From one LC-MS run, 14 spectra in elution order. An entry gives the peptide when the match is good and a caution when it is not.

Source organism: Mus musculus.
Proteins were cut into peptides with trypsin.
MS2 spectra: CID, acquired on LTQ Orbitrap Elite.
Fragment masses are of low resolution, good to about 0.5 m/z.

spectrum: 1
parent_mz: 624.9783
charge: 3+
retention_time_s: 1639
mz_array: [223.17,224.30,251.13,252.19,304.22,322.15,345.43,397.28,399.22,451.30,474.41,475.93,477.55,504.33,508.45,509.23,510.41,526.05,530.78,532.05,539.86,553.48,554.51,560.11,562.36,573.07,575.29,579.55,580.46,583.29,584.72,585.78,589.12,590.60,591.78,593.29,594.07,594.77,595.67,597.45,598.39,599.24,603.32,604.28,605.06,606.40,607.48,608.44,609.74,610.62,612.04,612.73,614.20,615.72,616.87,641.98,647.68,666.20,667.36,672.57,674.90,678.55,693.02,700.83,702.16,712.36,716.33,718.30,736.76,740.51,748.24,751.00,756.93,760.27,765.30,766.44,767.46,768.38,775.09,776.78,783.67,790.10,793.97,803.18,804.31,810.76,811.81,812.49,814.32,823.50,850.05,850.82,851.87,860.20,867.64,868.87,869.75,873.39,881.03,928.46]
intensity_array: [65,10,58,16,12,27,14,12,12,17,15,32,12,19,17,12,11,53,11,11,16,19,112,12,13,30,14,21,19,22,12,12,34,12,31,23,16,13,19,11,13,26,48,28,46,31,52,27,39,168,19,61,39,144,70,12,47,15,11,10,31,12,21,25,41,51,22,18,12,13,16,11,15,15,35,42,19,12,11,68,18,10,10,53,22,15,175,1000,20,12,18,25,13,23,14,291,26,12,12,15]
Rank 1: unknown

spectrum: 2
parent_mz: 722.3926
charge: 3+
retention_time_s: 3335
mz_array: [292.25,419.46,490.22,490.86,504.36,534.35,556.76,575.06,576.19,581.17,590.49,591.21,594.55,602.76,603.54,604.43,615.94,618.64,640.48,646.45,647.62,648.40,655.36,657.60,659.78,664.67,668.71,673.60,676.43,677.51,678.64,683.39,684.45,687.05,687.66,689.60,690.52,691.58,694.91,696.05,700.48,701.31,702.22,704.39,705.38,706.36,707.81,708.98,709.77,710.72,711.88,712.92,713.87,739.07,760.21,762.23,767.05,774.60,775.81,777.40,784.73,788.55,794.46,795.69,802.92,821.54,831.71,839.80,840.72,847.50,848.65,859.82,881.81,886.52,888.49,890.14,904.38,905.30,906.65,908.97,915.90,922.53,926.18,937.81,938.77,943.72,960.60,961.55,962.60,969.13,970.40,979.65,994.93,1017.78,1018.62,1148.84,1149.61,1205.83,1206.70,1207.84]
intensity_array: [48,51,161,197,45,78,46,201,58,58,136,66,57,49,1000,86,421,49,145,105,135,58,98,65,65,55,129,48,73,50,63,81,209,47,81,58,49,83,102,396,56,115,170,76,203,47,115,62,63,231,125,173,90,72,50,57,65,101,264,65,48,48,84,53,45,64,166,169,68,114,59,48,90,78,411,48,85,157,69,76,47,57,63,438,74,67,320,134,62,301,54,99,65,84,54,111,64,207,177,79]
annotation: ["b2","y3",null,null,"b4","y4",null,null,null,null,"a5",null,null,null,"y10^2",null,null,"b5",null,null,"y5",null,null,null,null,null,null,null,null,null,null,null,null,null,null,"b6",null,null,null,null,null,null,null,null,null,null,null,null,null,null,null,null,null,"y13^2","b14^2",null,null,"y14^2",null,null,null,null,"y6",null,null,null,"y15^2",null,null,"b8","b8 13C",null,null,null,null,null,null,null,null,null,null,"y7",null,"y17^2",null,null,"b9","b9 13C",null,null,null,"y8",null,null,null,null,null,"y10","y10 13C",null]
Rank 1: YKVLNASAIPEGQFIDSK[+57.0215]K - 55%; else YKVLNASAIPEGQFID[+57.0215]SKK - 15%; else YKVLNASAIPEGQFIDSKK[+57.0215] - 5%

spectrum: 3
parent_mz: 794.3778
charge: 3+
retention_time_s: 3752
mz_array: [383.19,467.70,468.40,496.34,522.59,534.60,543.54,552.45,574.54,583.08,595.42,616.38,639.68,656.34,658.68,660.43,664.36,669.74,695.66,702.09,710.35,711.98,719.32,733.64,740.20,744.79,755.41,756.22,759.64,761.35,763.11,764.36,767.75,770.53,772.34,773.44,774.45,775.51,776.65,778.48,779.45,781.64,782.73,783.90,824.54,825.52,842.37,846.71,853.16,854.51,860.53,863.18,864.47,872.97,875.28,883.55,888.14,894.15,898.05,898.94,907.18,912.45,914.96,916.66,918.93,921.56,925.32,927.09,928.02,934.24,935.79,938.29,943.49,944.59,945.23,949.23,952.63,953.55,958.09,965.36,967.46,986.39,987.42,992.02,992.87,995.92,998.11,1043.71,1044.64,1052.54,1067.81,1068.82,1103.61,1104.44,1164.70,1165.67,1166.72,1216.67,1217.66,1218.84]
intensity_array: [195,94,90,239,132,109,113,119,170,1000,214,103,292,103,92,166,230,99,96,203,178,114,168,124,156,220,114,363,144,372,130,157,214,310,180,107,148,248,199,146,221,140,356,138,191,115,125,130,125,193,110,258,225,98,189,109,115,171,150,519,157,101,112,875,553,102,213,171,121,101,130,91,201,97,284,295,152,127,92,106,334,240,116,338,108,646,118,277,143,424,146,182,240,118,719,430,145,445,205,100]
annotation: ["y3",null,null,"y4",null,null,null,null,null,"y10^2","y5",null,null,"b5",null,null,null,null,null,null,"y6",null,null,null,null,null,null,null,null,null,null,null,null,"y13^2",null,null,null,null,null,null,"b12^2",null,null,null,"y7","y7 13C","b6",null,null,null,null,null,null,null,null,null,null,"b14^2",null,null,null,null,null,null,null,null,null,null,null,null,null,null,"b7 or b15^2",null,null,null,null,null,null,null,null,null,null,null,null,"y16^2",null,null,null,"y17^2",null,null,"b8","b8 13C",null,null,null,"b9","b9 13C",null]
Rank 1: NYLHQWTC[+57.0215]LPDQ[+0.9840]NDVIHAR - 45%; else NYLHQWTC[+57.0215]LPDQN[+0.9840]DVIHAR - 25%

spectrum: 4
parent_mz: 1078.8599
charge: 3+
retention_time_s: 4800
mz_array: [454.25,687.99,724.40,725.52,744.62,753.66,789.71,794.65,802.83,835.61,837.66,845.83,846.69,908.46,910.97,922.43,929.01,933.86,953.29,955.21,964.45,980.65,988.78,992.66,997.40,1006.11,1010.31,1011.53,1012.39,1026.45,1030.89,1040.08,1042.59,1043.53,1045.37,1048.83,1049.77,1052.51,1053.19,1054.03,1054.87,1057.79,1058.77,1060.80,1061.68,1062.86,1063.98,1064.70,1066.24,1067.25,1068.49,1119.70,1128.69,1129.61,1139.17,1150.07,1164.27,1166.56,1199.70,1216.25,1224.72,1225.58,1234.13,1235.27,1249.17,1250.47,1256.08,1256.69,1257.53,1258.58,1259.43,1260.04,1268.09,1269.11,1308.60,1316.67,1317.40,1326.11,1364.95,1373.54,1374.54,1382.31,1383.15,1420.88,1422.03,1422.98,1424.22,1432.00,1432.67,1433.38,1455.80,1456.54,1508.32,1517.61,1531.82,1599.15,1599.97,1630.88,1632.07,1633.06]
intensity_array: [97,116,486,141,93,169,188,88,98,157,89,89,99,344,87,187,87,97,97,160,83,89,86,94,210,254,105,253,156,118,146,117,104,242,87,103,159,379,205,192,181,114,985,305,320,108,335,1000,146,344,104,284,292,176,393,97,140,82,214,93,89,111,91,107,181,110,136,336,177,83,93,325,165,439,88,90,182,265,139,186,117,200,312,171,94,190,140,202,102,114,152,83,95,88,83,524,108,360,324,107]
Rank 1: no reliable match

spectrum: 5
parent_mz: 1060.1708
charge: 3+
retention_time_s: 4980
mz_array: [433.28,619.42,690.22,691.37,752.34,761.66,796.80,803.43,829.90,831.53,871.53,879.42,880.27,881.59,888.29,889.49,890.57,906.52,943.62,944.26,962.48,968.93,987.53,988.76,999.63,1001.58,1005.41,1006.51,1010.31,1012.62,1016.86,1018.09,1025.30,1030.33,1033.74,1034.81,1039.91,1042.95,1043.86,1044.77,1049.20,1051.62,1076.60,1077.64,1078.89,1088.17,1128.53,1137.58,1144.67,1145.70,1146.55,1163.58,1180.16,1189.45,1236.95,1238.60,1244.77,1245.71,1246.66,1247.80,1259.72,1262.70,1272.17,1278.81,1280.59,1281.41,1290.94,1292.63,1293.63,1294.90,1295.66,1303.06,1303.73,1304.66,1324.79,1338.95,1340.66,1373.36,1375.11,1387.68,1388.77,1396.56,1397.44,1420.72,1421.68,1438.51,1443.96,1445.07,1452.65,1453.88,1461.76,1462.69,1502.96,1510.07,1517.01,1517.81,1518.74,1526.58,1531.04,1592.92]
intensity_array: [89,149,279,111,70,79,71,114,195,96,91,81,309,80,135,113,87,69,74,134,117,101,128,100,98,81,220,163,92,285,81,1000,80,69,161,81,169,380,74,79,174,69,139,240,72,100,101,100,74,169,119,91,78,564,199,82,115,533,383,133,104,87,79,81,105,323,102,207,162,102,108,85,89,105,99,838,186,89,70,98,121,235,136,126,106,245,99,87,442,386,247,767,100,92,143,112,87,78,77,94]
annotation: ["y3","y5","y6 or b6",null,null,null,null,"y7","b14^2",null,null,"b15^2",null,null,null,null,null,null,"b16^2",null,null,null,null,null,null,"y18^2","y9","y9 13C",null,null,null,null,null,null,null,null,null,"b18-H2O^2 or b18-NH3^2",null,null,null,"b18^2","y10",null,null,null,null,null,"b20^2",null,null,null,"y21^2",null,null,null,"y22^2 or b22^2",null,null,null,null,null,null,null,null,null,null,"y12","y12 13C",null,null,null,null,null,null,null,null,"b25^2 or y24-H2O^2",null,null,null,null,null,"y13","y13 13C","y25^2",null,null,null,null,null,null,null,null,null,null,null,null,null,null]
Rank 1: MVALM[+15.9949]QEKNDLQLQVQSEADSLADAEER selected as M+1 - 75%; else MVALM[+15.9949]Q[+0.9840]EKNDLQLQVQSEADSLADAEER - 5%

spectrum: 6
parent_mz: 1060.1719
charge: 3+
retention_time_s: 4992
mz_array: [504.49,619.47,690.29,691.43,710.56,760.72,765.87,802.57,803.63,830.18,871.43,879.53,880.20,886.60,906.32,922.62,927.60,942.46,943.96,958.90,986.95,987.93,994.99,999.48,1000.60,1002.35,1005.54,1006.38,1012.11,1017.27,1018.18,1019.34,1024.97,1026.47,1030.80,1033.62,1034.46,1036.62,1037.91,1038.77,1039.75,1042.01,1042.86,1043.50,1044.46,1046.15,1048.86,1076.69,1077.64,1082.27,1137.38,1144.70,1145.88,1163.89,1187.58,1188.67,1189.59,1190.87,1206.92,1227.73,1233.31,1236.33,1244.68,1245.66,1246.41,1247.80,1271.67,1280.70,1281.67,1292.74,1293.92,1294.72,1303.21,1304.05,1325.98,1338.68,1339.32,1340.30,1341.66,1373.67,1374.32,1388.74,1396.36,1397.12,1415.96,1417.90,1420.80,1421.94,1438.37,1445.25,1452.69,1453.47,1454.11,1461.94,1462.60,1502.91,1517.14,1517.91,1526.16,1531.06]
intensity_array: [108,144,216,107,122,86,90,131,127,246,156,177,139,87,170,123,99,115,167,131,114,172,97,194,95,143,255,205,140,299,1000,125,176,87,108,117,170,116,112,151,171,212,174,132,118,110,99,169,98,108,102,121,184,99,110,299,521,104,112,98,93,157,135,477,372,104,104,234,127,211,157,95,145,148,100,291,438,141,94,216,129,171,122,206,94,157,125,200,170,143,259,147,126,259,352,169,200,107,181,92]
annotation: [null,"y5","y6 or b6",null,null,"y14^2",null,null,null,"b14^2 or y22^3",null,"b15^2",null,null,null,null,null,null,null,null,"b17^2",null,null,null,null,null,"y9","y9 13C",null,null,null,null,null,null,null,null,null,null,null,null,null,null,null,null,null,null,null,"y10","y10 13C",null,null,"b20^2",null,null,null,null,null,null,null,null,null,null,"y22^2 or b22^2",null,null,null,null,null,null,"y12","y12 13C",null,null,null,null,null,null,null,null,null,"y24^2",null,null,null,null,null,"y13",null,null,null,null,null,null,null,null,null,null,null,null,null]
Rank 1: M[+15.9949]VALMQEKNDLQLQVQSEADSLADAEER selected as M+1 - 50%; else M[+15.9949]VALMQEKNDLQLQVQ[+0.9840]SEADSLADAEER - 10%; else MVALM[+15.9949]QEKNDLQLQ[+0.9840]VQSEADSLADAEER - 10%; else M[+15.9949]VALMQEKNDLQLQ[+0.9840]VQSEADSLADAEER - 10%
Protein match: Myosin-1 (Myh1, Q5SX40)

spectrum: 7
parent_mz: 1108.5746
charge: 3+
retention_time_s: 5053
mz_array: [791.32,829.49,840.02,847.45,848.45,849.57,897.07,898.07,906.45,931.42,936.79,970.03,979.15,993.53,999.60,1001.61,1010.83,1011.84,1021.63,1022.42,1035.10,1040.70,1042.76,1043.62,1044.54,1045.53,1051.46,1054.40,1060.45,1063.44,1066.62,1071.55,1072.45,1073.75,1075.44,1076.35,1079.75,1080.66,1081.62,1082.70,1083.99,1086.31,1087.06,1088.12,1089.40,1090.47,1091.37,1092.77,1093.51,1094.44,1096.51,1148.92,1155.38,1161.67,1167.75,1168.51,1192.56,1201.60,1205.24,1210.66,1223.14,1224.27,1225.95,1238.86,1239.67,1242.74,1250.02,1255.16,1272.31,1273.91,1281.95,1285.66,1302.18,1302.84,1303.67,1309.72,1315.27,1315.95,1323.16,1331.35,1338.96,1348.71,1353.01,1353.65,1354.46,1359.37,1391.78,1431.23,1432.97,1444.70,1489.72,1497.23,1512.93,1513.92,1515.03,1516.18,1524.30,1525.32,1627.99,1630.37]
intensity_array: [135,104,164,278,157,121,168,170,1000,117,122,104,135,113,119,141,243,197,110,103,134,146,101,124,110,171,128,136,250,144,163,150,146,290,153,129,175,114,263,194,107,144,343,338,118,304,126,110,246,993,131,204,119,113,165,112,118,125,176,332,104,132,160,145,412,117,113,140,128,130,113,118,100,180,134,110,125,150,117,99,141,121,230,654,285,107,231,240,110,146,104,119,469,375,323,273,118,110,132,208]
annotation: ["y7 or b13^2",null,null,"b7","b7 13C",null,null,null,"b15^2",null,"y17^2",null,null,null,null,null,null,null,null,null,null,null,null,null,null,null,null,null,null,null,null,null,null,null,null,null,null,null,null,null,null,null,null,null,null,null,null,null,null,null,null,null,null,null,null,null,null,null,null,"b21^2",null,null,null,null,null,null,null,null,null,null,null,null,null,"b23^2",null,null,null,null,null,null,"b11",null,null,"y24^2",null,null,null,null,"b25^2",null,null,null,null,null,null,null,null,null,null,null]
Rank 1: HRPDLIDYSKLNKDDPIGNIN[+0.9840]LAMEIAEK - 65%; else HRPDLIDYSKLNKDDPIGNINLAMEIAEK selected as M+1 - 20%; else HRPDLIDYSKLNKDDPIGN[+0.9840]INLAMEIAEK - 10%
Protein match: Alpha-actinin-2 (Actn2, Q9JI91)

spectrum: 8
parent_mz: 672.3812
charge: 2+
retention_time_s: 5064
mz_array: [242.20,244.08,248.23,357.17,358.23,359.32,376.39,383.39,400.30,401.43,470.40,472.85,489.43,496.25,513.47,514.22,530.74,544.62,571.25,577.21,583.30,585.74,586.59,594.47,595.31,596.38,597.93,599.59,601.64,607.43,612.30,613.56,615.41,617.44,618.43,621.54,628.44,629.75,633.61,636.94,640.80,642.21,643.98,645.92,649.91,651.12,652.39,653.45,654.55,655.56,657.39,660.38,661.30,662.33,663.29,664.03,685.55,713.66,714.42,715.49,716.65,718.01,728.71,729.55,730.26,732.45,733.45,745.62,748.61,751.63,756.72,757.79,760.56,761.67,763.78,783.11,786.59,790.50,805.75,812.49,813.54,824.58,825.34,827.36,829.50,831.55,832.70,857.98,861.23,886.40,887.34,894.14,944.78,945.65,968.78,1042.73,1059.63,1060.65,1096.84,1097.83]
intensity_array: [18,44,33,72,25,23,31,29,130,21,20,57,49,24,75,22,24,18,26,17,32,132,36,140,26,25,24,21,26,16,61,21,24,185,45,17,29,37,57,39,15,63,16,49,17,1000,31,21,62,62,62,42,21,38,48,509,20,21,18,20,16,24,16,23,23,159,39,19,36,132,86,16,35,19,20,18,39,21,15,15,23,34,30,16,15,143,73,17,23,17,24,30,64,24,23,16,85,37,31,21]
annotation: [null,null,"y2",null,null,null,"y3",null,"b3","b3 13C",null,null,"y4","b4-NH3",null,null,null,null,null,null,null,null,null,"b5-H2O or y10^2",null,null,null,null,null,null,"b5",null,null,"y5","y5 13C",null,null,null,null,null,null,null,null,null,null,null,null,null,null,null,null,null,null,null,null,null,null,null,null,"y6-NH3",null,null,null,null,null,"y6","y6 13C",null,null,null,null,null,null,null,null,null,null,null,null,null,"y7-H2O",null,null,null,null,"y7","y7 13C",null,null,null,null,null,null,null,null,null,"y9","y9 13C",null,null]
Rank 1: [+43.0058]-LQDLVDKLQTK - 90%
Mods: carbamylation on the N-terminus
Calculated monoisotopic mass: 1342.7456 Da
Precursor error: +1.6 ppm
Backbone bonds with an ion: 8 of 10
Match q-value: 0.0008
Protein match: Myosin-4 (Myh4, Q5SX39)
Order taken from the database: L1-Q2, T10-K11

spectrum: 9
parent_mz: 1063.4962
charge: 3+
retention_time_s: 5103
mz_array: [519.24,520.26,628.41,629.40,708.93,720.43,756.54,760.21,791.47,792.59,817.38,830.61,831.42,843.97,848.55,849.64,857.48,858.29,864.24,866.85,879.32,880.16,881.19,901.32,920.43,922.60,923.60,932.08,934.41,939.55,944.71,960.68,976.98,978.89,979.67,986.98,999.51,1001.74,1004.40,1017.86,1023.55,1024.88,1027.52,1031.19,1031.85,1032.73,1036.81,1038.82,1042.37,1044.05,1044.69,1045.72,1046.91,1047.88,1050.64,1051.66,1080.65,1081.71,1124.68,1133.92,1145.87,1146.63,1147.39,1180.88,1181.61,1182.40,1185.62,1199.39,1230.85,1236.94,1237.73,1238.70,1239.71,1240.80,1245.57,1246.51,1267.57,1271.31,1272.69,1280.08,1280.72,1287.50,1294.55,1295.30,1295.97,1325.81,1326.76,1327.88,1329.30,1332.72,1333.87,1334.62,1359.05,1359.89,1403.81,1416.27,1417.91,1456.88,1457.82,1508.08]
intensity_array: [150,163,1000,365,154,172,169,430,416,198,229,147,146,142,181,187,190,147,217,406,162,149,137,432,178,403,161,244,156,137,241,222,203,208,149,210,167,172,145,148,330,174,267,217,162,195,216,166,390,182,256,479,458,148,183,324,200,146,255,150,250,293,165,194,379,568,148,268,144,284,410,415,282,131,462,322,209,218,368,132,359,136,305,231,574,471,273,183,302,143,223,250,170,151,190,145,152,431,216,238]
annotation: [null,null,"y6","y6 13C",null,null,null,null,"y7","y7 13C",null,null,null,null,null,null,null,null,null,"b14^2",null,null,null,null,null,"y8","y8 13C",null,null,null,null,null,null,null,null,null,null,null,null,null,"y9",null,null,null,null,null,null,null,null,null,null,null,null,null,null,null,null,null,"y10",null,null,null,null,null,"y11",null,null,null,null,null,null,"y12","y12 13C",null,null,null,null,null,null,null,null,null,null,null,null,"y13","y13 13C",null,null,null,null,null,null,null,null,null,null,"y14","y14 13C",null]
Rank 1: C[+57.0215]DIDIRK[+42.0106]DLYANNVMSGGTTMYPGIADR - 55%; else [+42.0106]-C[+57.0215]DIDIRKDLYANNVMSGGTTMYPGIADR - 10%

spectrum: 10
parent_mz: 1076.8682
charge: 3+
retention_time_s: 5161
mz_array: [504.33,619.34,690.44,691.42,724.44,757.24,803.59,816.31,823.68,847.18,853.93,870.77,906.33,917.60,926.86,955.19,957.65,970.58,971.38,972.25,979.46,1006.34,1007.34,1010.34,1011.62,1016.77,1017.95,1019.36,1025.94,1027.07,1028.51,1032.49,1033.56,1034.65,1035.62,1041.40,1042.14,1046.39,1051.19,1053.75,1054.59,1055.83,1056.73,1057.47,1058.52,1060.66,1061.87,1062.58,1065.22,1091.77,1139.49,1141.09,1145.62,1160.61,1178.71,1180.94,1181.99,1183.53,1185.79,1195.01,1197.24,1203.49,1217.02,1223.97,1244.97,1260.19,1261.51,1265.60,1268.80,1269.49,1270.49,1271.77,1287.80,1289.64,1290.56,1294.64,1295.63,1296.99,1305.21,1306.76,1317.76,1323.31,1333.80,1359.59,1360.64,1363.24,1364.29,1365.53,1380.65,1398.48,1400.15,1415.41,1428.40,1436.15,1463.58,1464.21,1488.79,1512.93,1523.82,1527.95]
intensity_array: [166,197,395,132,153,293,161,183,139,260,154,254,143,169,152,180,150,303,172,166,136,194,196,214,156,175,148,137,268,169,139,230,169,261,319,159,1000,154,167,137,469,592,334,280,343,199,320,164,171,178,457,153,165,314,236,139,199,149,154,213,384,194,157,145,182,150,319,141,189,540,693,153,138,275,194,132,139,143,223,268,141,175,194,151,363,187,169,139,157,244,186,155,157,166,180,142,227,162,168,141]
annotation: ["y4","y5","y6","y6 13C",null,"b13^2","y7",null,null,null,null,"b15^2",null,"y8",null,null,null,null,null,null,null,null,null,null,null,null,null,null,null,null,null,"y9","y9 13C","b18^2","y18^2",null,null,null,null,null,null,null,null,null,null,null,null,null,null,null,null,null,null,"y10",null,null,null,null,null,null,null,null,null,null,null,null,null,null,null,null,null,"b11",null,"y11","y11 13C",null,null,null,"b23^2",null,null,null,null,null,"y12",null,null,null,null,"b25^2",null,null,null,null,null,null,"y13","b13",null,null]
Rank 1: MVSLLQEKNDLQLQVQAEQDNLADAEER selected as M+1 - 90%
Mods: none
Calculated monoisotopic mass: 3226.5776 Da
Backbone bonds with an ion: 14 of 27
Protein match: Myosin-7 (Myh7, Q91Z83)
Order taken from the database: M1-D10, Q12-L13, Q14-V15, E26-R28

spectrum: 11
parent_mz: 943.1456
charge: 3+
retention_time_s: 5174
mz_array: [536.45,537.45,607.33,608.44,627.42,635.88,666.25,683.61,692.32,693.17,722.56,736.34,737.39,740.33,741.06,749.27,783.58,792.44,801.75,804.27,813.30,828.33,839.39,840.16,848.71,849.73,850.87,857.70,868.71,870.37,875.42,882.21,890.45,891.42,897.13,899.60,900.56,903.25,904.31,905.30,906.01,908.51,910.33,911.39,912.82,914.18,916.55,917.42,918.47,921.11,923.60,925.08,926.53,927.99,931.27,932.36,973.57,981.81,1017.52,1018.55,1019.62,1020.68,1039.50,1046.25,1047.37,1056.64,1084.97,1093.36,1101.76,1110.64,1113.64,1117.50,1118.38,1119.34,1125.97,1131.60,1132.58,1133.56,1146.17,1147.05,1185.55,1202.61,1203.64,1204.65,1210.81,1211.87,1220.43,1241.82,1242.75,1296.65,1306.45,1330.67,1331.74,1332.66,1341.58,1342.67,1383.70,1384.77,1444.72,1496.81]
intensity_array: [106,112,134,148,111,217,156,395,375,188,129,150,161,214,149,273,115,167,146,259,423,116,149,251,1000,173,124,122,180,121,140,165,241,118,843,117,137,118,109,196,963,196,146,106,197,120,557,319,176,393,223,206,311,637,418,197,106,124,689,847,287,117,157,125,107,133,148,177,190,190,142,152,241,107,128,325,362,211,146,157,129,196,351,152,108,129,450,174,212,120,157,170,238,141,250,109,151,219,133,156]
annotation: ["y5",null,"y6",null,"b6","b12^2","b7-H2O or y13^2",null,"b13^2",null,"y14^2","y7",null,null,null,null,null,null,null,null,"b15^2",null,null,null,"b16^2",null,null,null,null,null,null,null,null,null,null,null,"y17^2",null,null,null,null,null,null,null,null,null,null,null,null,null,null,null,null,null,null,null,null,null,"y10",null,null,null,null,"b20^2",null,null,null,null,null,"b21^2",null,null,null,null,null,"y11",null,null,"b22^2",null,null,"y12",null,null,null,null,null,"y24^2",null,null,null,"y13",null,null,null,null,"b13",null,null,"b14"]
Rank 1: DQTPGKGTLEDQIIQANPALEAFGNAK selected as M+1 - 30%; else DQTPGKGTLEDQIIQANPALEAFGN[+0.9840]AK - 25%; else DQTPGKGTLEDQIIQAN[+0.9840]PALEAFGNAK - 15%; else DQTPGKGTLEDQIIQ[+0.9840]ANPALEAFGNAK - 10%

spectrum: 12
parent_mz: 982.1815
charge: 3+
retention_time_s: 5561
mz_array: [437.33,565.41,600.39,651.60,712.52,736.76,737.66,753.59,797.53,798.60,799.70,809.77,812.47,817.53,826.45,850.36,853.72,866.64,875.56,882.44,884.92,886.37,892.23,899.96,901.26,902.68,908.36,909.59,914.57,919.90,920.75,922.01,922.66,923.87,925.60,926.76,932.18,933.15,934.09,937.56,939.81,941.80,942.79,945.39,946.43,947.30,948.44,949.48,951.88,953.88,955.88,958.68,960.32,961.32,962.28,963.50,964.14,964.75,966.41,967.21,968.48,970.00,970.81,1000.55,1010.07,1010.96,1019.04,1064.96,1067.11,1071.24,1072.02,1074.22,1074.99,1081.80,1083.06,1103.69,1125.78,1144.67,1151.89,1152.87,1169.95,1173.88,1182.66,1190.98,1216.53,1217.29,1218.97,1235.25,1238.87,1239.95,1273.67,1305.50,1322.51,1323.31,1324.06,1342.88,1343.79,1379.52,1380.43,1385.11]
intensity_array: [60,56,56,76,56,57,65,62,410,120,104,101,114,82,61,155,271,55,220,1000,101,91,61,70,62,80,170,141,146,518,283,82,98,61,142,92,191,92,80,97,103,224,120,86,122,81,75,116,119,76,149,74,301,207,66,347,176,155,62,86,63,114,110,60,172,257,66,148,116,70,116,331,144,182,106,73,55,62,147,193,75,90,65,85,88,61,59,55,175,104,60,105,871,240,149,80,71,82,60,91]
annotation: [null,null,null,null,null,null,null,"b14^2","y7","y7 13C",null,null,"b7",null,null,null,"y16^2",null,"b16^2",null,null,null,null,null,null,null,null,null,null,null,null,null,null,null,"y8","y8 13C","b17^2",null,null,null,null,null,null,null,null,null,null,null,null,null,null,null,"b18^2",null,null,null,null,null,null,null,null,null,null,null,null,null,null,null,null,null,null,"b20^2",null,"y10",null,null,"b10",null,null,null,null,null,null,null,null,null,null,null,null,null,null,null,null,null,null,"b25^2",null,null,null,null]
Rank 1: IHISDVM[+15.9949]PTDLPGLEDLGVQPTPLELK selected as M+1 - 65%; else IHISDVM[+15.9949]PTDLPGLEDLGVQ[+0.9840]PTPLELK - 10%

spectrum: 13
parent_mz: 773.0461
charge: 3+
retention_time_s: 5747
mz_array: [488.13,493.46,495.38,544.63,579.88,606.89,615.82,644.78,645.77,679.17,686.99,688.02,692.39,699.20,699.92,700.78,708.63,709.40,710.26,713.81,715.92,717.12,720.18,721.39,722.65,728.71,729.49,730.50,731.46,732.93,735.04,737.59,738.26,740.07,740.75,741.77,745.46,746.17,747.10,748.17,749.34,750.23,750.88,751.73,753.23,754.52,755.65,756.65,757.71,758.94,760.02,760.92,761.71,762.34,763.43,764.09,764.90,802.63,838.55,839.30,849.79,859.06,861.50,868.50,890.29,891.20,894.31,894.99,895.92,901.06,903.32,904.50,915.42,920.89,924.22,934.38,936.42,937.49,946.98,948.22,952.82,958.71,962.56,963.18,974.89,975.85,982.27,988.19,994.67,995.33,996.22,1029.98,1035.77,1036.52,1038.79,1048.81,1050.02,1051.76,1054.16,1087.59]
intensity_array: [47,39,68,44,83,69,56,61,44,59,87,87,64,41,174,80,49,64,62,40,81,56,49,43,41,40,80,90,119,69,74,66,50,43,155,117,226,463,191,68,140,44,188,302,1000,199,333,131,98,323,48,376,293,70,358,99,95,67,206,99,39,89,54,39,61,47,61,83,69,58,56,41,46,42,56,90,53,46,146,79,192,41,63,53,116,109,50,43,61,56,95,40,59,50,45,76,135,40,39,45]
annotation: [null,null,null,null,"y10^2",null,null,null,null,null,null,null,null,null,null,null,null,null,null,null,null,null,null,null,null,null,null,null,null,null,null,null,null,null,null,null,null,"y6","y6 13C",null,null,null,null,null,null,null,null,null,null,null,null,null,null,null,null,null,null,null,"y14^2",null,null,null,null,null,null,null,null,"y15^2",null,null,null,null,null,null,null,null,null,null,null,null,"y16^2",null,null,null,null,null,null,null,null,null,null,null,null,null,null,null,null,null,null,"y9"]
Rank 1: [+43.0058]-QNKDLM[+15.9949]ELQALIDSHFEAR - 50%; else QNK[+43.0058]DLM[+15.9949]ELQALIDSHFEAR - 35%

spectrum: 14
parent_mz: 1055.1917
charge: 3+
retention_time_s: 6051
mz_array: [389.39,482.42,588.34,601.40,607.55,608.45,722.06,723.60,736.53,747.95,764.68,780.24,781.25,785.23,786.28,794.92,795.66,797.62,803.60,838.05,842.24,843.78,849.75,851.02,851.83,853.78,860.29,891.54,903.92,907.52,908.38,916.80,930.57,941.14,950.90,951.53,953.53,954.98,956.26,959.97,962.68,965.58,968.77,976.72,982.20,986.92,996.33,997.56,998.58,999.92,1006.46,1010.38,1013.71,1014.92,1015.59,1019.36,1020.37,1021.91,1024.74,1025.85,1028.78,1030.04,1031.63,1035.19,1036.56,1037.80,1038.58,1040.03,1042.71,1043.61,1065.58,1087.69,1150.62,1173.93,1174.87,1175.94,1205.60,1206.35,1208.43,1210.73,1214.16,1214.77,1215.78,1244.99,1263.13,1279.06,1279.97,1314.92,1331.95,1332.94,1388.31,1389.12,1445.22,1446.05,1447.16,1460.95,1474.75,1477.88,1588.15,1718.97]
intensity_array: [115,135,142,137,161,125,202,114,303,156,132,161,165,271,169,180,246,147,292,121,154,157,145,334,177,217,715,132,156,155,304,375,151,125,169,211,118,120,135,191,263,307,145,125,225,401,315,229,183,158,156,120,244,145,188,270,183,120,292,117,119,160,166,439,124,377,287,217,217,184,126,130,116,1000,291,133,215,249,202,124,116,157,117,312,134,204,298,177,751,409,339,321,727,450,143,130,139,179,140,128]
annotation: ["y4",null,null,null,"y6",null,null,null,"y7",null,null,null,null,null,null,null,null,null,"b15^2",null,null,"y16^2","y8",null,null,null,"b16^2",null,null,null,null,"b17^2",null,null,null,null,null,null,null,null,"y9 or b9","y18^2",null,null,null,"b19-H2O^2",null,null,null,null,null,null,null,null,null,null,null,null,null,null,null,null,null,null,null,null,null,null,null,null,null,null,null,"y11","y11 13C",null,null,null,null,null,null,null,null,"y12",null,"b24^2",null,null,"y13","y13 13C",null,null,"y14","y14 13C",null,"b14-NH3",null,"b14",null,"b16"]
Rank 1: EEATSGKMQGTLEDQIISANPLLEAFGNAK selected as M+1 - 70%; else EEATSGKMQGTLEDQIISAN[+0.9840]PLLEAFGNAK - 10%